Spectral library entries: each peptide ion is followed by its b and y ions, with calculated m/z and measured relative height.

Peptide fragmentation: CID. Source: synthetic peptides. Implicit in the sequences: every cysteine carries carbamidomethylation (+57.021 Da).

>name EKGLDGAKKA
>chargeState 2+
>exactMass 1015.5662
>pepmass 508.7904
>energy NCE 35
MZ;I(rel);Ion
218.150;333;y(2)
258.145;167;b(2)
346.245;83;y(3)
400.219;83;b(8)^2
428.250;83;b(4)
444.269;500;y(9)^2
464.267;667;b(9)^2
474.303;833;y(5)
543.277;250;b(5)
589.330;167;y(6)
702.414;83;y(7)
759.436;1000;y(8)
799.431;333;b(8)

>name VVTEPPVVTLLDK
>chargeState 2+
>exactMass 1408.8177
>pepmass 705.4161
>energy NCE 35
MZ;I(rel);Ion
300.192;40;b(3)
429.234;150;b(4)
491.303;640;y(9)^2
589.356;20;y(5)
606.348;380;y(11)^2
655.882;20;y(12)^2
688.424;20;y(6)
821.477;10;b(8)
884.545;40;y(8)
981.598;1000;y(9)
1110.641;80;y(10)
1211.688;250;y(11)

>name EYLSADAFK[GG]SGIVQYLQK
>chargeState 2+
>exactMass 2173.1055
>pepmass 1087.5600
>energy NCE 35
MZ;I(rel);Ion
388.255;170;y(3)
406.197;20;b(3)
493.229;20;b(4)
518.295;10;y(9)^2
551.319;240;y(4)
564.266;20;b(5)
639.364;20;y(10)^2
679.377;340;y(5)
712.898;40;y(11)^2
748.417;70;y(12)^2
750.330;60;b(7)
778.446;450;y(6)
805.930;60;y(13)^2
812.404;20;b(14)^2
841.449;90;y(14)^2
884.965;300;y(15)^2
891.530;100;y(7)
893.936;40;b(15)^2
897.399;110;b(8)
941.507;220;y(16)^2
948.551;540;y(8)
950.478;30;b(16)^2
1014.507;50;b(17)^2
1023.039;60;y(17)^2
1035.583;1000;y(9)
1139.537;210;b(9)
1226.569;120;b(10)
1277.721;550;y(10)
1283.590;30;b(11)
1396.674;140;b(12)
1424.790;380;y(11)
1495.827;470;y(12)
1610.854;240;y(13)
1623.801;110;b(14)
1681.891;80;y(14)
1768.923;80;y(15)
1786.865;70;b(15)
1882.007;30;y(16)
1899.949;90;b(16)

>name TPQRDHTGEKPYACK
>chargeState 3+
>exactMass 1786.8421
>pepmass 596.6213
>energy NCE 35
MZ;I(rel);Ion
199.108;40;b(2)
307.143;100;y(2)
368.180;100;b(6)^2
378.181;80;y(3)
383.699;100;y(6)^2
418.704;140;b(7)^2
447.215;60;b(8)^2
448.221;40;y(7)^2
476.731;100;y(8)^2
483.267;100;b(4)
511.736;380;b(9)^2
527.255;520;y(9)^2
541.244;80;y(4)
575.784;820;b(10)^2
598.294;80;b(5)
624.310;40;b(11)^2
638.297;1000;y(5)
653.298;40;y(11)^2
705.842;120;b(12)^2
731.349;120;y(12)^2
735.353;380;b(6)
741.360;220;b(13)^2
766.392;240;y(6)
795.378;100;y(13)^2
821.376;580;b(14)^2
836.401;80;b(7)
843.904;20;y(14)^2
893.422;20;b(8)
895.434;80;y(7)
952.456;260;y(8)
1022.465;120;b(9)
1053.503;60;y(9)
1150.560;40;b(10)

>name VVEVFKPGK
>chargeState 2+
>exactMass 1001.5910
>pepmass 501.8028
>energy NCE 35
MZ;I(rel);Ion
147.113;10;y(1)
199.144;300;b(2)
204.134;30;y(2)
215.145;70;y(4)^2
301.187;150;y(3)
328.187;230;b(3)
338.213;10;y(6)^2
400.239;20;b(7)^2
402.734;420;y(7)^2
427.255;130;b(4)
428.750;20;b(8)^2
429.282;130;y(4)
452.269;260;y(8)^2
574.324;70;b(5)
576.350;440;y(5)
675.419;360;y(6)
702.419;30;b(6)
804.461;1000;y(7)
856.493;60;b(8)
903.530;30;y(8)

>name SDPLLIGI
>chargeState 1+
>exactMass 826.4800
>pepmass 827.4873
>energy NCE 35
MZ;I(rel);Ion
413.203;20;b(4)
415.292;30;y(4)
526.287;350;b(5)
625.428;120;y(6)
639.371;1000;b(6)
696.393;290;b(7)

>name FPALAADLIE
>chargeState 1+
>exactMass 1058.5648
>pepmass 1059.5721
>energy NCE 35
MZ;I(rel);Ion
429.250;30;b(4)
500.287;70;b(5)
560.293;10;y(5)
571.324;70;b(6)
631.330;60;y(6)
686.351;190;b(7)
744.414;60;y(7)
799.435;490;b(8)
815.451;10;y(8)
912.504;1000;y(9)

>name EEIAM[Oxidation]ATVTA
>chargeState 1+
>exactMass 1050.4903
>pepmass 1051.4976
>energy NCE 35
MZ;I(rel);Ion
443.214;30;b(4)
609.291;45;y(6)
661.286;90;b(6)
680.328;30;y(7)
762.334;90;b(7)
861.402;1000;b(8)
962.450;403;b(9)

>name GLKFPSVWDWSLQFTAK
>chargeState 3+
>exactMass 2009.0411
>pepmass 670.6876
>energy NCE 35
MZ;I(rel);Ion
218.150;100;y(2)
233.637;30;y(4)^2
297.666;20;y(5)^2
299.208;80;b(3)
315.684;20;b(6)^2
319.198;210;y(3)
354.208;20;y(6)^2
365.218;30;b(7)^2
397.724;40;y(7)^2
446.276;160;b(4)
458.258;230;b(8)^2
466.266;670;y(4)
490.764;450;y(8)^2
515.771;470;b(9)^2
543.329;80;b(5)
548.277;190;y(9)^2
594.325;780;y(5)
608.811;690;b(10)^2
630.361;90;b(6)
641.317;650;y(10)^2
652.327;830;b(11)^2
690.851;70;y(11)^2
707.409;680;y(6)
708.869;330;b(12)^2
729.429;500;b(7)
734.367;20;y(12)^2
772.898;290;b(13)^2
782.893;70;y(13)^2
794.441;1000;y(7)
846.433;290;b(14)^2
856.428;170;y(14)^2
896.956;500;b(15)^2
915.509;200;b(8)
920.475;290;y(15)^2
932.475;200;b(16)^2
980.520;430;y(8)
1030.536;300;b(9)
1095.547;260;y(9)
1216.615;10;b(10)
1281.626;30;y(10)
1416.731;60;b(12)
1564.779;20;y(13)

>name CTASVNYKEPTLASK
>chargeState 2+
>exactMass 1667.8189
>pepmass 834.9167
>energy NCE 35
MZ;I(rel);Ion
262.086;57;b(2)
305.182;114;y(3)
333.123;229;b(3)
373.208;114;y(7)^2
418.266;114;y(4)
420.155;57;b(4)
462.716;171;b(8)^2
519.223;86;b(5)
527.237;57;b(9)^2
616.366;1000;y(6)
625.343;171;y(11)^2
626.287;86;b(11)^2
633.266;171;b(6)
668.859;628;y(12)^2
704.378;457;y(13)^2
718.348;143;b(13)^2
745.409;686;y(7)
754.901;286;y(14)^2
761.864;314;b(14)^2
796.329;171;b(7)
873.504;428;y(8)
924.424;143;b(8)
1036.567;571;y(9)
1053.467;343;b(9)
1150.520;743;b(10)
1249.679;314;y(11)
1251.567;29;b(11)
1336.711;143;y(12)
1364.651;171;b(12)
1407.748;171;y(13)
1435.689;143;b(13)
1522.721;114;b(14)

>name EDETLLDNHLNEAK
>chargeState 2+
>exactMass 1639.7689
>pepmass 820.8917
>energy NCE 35
MZ;I(rel);Ion
245.077;10;b(2)
347.193;40;y(3)
374.119;10;b(3)
413.214;40;y(7)^2
461.235;200;y(4)
475.167;50;b(4)
527.270;40;y(9)^2
534.236;10;b(9)^2
574.320;180;y(5)
583.812;60;y(10)^2
588.251;120;b(5)
634.336;200;y(11)^2
698.857;320;y(12)^2
701.335;100;b(6)
711.378;190;y(6)
712.320;70;b(12)^2
747.839;30;b(13)^2
756.370;100;y(13)^2
825.421;80;y(7)
930.405;20;b(8)
940.448;1000;y(8)
1053.532;780;y(9)
1067.464;100;b(9)
1166.616;220;y(10)
1180.548;200;b(10)
1267.664;70;y(11)
1294.591;70;b(11)
1423.634;230;b(12)
1494.671;120;b(13)